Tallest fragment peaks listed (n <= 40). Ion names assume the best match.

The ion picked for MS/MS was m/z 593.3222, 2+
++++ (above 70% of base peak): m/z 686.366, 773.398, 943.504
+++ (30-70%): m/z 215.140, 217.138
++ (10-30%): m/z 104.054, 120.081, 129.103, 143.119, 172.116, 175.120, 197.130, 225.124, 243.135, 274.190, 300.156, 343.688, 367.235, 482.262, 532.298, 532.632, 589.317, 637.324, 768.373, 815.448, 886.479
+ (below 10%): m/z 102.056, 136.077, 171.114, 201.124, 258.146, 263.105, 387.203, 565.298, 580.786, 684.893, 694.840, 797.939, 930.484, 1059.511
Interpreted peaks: y1 +R at 175.120, y2 +V at 274.190, y4 +WE at 589.317, y5 +P at 686.366, y5²⁺ at 343.688, y6 +S at 773.398, y6²⁺ at 387.203, y7 +L at 886.479, y8 +G at 943.504, b2 +EL at 243.135, b3 +G at 300.156, b2-H2O at 225.124, b5-H2O at 482.262, a1 at 102.056, a2 at 215.140, int LG-CO at 143.119, int LG at 171.114, int LS at 201.124, int GLS at 258.146
Rank 1: ELGLSPWEVR, 99%
Modifications: none
Formula: C54H84N14O16
Theoretical neutral mass: 1184.6190 Da
Precursor mass error: +9.2 ppm
Explained intensity: 63%
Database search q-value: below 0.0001
Source protein: Aldehyde oxidase and xanthine dehydrogenase, a/b hammerhead domain protein (DEACI_0281, A0A8S0W9Y3)
Precursor neutral mass: 1184.630 Da
Residues the ladder does not order: E1-L2, W7-E8

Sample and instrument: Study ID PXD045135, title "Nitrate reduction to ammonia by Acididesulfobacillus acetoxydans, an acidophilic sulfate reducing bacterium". The sample comes from Acididesulfobacillus acetoxydans. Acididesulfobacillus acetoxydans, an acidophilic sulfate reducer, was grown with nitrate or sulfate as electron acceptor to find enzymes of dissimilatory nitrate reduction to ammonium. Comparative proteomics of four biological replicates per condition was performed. Recorded for this sample: strain: DSM 29876; material: cells; medium: anoxic basal medium with glycerol and yeast extract; time: mid-exponential phase; treatment: nitrate as electron acceptor (20 mM nitrate). Digested with trypsin. Acquisition: HCD on Orbitrap Exploris 480.